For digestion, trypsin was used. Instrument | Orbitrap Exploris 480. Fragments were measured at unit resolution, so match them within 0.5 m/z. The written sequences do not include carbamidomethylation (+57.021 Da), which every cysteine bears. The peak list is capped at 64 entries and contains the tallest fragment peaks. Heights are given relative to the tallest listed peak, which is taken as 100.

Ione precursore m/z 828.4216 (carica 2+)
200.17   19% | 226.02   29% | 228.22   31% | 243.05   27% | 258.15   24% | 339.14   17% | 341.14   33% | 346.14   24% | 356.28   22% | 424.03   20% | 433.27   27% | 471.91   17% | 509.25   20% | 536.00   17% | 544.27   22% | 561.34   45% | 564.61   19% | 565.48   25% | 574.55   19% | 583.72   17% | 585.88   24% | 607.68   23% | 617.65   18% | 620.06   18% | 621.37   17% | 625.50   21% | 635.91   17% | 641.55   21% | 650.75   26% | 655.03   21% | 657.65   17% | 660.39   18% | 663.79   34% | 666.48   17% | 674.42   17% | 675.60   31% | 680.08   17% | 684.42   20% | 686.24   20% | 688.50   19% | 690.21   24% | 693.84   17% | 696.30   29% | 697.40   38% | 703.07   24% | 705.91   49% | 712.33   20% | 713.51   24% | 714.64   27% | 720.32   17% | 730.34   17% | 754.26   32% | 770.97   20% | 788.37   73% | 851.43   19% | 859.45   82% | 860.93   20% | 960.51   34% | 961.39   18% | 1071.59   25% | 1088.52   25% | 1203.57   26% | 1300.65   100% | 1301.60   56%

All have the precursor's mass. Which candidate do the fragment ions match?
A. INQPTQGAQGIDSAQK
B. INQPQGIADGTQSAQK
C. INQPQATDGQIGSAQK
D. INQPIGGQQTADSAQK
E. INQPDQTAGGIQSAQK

E fits best. b and y ions matched in the spectrum: 9 for A, 9 for B, 9 for C, 10 for D and 15 for E.

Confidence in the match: 0.99
Fragment assignments:
| m/z | ion |
|---|---|
| 200.17 | a2 |
| 228.22 | b2 |
| 258.15 | y2-NH3 |
| 339.14 | b3-NH3 |
| 346.14 | y3 |
| 356.28 | b3 |
| 433.27 | y4 |
| 544.27 | y5-NH3 |
| 561.34 | y5 |
| 674.42 | y6 |
| 696.30 | b6 |
| 788.37 | y8 |
| 851.43 | b8-NH3 |
| 859.45 | y9 |
| 960.51 | y10 |
| 961.39 | y10 iso1 |
| 1088.52 | y11 |
| 1203.57 | y12 |
| 1300.65 | y13 |
| 1301.60 | y13 iso1 |